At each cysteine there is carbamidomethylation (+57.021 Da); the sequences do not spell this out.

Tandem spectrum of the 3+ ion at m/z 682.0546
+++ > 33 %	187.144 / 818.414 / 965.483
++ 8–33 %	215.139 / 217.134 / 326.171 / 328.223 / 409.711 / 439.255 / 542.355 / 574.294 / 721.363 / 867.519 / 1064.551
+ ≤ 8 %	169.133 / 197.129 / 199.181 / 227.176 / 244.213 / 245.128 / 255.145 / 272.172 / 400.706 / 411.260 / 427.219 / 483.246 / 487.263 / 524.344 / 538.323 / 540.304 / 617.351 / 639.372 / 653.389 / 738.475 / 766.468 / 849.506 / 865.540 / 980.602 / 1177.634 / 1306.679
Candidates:
1) TIIITPVELVFPFSTNPR: 99%
Monoisotopic mass: 2043.1405 Da; Mass error: +0.7 ppm; Share of listed intensity explained: 92%; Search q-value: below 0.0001; Protein match: Uncharacterized protein (EHI_096340, C4LWE7); Precursor neutral mass: 2043.142 Da
Fragment matches: 187.14 = a2, 197.13 = b2-18, 199.18 = internal II-28, 215.14 = b2, 217.13 = internal FP-28, 227.18 = internal II, 245.13 = internal FP, 255.15 = y2-17, 272.17 = y2, 326.17 = internal PVE, 328.22 = b3, 400.71 = y7-18^2, 409.71 = y7^2, 411.26 = internal ITPV, 427.22 = internal TPVE, 439.26 = internal PVEL, 483.25 = y8^2, 487.26 = y4, 524.34 = b5-18, 538.32 = internal PVELV, 542.36 = b5, 574.29 = y5, 721.36 = y6, 738.48 = b7, 818.41 = y7, 849.51 = b8-18, 867.52 = b8, 965.48 = y8, 980.60 = b9, 1064.55 = y9, 1177.63 = y10, 1306.68 = y11

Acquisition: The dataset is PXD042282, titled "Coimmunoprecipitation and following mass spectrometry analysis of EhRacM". Source organism: Entamoeba histolytica HM-1:IMSS. The proteins were cleaved with trypsin. Run on Orbitrap Fusion Lumos.